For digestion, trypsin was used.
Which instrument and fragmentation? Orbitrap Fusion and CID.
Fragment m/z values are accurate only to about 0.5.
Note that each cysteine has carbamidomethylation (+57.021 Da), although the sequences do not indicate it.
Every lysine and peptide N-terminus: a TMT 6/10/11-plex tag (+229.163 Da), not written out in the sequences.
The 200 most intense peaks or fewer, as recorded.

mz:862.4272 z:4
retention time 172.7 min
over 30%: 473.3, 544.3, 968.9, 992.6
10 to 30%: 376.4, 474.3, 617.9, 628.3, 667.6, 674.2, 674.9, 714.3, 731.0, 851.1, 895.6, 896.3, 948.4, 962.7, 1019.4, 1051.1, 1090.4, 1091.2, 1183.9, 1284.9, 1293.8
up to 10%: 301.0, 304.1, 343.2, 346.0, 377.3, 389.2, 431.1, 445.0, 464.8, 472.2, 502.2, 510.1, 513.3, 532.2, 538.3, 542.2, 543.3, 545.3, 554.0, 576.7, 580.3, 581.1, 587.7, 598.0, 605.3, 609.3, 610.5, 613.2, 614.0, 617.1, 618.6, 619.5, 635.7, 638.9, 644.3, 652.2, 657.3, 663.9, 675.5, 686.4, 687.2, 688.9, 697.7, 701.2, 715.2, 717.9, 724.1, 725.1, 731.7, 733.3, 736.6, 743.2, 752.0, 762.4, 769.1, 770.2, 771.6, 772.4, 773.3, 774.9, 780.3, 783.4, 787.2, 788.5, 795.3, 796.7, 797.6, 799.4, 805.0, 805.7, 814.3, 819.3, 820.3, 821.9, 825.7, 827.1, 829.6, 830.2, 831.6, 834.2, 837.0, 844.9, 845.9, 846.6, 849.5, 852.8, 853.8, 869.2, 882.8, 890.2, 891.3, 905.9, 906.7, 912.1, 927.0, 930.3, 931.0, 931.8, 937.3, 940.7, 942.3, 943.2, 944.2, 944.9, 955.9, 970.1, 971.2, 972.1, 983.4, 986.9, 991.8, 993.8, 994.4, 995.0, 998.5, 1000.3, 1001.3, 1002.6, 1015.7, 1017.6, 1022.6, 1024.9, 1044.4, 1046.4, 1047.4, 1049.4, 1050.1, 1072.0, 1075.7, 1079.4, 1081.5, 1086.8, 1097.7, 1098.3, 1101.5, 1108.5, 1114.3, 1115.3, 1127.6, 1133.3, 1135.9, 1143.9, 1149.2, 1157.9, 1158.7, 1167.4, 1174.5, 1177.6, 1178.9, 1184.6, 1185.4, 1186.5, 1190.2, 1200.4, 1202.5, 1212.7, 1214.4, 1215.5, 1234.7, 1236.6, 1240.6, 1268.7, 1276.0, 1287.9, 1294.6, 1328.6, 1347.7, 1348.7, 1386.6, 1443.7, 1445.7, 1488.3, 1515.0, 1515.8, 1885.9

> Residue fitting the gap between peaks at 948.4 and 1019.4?
The gap equals 71.0 and corresponds to alanine (A), which has a residue mass of 71.0.

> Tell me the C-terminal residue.
K, that is, lysine.

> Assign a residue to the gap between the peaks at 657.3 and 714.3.
gap=57.0; residue=glycine (G); residue mass=57.0

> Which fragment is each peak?
473.3 [y2]; 544.3 [y3]; 617.9 [b10^2]; 731.0 [b12^2]; 1183.9 [b20^2]; 474.3 [y2 13C]; 714.3 [y5]; 376.4 [y1]; 895.6 [b15^2]; 948.4 [b6]; 1293.8 [b22^2]; 628.3 [b4]; 1019.4 [b7]; 1090.4 [b18^2]; 788.5 [b5 or b13^2]; 829.6 [y13^2]; 1081.5 [y8 or b18-18^2]; 715.2 [y5 13C]; 657.3 [y4]; 1177.6 [b9]; 545.3 [y3 13C]; 1347.7 [b11]; 1348.7 [b11 13C]; 377.3 [y1 13C]

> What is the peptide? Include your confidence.
PGMICCASAGLLDDVDQFDAGYFGIAPK, near certain

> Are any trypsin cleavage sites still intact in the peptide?
It has none.

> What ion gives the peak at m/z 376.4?
Peak m/z 376.4 -> y1: the last residue (K), charge 1+.